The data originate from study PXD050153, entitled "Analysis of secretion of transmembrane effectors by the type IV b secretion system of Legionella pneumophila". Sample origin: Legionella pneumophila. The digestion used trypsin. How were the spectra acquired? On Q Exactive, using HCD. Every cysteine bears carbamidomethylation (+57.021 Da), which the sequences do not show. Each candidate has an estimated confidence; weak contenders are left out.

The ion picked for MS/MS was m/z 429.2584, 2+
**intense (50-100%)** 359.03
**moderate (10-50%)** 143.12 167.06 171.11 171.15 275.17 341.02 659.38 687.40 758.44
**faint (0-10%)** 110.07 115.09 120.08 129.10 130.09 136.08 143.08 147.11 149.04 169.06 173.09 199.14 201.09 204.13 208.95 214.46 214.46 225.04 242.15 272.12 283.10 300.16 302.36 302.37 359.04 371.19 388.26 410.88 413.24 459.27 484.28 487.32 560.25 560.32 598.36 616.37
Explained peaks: 115.09 -> internal AA-28 | 129.10 -> y1-18 | 130.09 -> y1-17 | 143.08 -> internal AA | 143.12 -> a2 | 147.11 -> y1 | 171.11 -> b2 | 173.09 -> internal AE-28 | 201.09 -> internal AE | 204.13 -> y2 | 242.15 -> b3 | 272.12 -> internal AAE | 275.17 -> y3 | 300.16 -> internal AEV | 371.19 -> b4 | 388.26 -> y4 | 413.24 -> internal AEVI | 487.32 -> y5 | 598.36 -> y6-18 | 616.37 -> y6 | 687.40 -> y7 | 758.44 -> y8
Candidate: VAAEVIAGK [secure, 99%]
PTMs: none
Calculated monoisotopic mass: 856.5018 Da
Precursor error: +0.5 ppm
Bonds covered: 8 of 8
Neutral mass: 856.502 Da
Order not shown by the fragments: none